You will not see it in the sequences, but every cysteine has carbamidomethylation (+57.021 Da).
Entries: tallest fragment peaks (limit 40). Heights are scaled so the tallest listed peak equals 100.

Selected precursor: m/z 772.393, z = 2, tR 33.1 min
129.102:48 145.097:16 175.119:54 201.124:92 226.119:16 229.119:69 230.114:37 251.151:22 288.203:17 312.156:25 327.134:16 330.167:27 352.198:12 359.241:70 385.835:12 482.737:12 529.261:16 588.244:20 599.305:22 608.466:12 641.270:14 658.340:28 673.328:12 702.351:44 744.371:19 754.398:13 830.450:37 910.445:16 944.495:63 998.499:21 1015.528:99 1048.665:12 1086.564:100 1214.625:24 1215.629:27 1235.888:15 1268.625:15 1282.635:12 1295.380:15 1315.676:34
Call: DLTQAANKNNDALR
Confidence: 99%
Not ruled out: n/a
Modifications: none | Share of listed intensity explained: 73% | Bonds covered: 10 of 13 | Taxon: Homo sapiens | Measured neutral mass: 1542.771 Da | Order taken from the database: D1-L2, N9-D11
Matched peaks: 1086.564 = y_10 | 1015.528 = y_9 | 201.124 = a_2 | 359.241 = y_3 | 229.119 = b_2 | 944.495 = y_8 | 175.119 = y_1 | 702.351 = y_6 | 230.114 = internal TQ | 830.450 = y_7 | 1315.676 = y_12 | 658.340 = y_12²⁺ | 330.167 = b_3 | 1215.629 = y_11 isotope | 312.156 = b_3-H2O | 1214.625 = y_11 | 599.305 = y_11-NH3²⁺ | 998.499 = y_9-NH3 | 288.203 = y_2 | 529.261 = b_5

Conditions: Species sampled: Homo sapiens. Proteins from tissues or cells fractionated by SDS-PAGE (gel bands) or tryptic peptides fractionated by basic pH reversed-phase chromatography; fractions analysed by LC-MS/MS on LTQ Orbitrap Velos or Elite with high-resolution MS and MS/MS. Sample conditions: clinical group: histologically normal; time: fetal; material: heart; extract: basic reversed-phase peptide fractionation; method: basic reversed-phase fractionation, LTQ Orbitrap Elite; fraction: 21. Spectra were acquired by HCD fragmentation.